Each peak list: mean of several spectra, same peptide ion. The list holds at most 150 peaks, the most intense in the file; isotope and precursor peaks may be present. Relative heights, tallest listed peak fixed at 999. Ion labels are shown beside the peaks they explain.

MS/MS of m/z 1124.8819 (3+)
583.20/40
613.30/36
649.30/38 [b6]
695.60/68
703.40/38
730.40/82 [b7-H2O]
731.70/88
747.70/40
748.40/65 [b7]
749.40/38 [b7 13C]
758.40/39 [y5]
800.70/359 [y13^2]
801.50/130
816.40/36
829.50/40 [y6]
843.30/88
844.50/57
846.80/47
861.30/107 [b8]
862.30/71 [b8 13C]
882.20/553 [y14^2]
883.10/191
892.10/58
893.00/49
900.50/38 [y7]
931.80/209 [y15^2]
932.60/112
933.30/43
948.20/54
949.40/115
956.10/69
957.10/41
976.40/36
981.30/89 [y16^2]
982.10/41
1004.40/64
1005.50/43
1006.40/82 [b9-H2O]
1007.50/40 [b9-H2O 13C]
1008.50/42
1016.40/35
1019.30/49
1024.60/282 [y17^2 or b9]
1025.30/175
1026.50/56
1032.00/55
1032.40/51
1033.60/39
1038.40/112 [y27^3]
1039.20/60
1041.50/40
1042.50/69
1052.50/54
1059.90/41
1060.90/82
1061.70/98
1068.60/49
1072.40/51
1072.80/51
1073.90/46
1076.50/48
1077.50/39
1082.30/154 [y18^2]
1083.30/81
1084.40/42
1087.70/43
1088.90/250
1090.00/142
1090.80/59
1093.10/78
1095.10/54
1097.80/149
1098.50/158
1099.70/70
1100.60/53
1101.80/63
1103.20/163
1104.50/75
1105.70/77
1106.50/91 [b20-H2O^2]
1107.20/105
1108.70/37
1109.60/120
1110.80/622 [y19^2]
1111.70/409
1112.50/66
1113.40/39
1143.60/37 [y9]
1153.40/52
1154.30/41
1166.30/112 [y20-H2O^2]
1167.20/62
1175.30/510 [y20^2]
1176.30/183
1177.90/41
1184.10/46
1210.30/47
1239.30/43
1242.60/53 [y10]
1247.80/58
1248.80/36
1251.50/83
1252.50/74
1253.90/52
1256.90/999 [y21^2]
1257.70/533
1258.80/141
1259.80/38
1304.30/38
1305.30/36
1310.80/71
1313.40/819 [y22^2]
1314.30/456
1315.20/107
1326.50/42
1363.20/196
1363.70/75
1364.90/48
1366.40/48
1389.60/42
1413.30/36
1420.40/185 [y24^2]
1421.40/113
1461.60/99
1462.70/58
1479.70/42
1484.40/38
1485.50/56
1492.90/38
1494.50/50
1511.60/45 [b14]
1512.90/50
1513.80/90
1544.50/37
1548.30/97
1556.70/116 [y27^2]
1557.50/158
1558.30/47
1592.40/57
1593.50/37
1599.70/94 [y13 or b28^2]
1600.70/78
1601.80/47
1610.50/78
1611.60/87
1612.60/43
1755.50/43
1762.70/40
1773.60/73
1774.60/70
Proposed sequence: LFSGEDVLYEGDSVVYPLFVNEAAYYEKR
Certainty: almost certain
Alternatives: none in contention
Modified residues: none; Explained intensity: 39%; Bond coverage: 17 of 28; Species: Rattus norvegicus; Stretches of unproven order: L1-F2, S3-E5, D12-S13, P17-F19, N21-E22, Y25-R29

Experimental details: The sample was taken from Rattus norvegicus. The spectra were recorded with CID fragmentation. Fragment masses are of low resolution, good to about 0.5 m/z.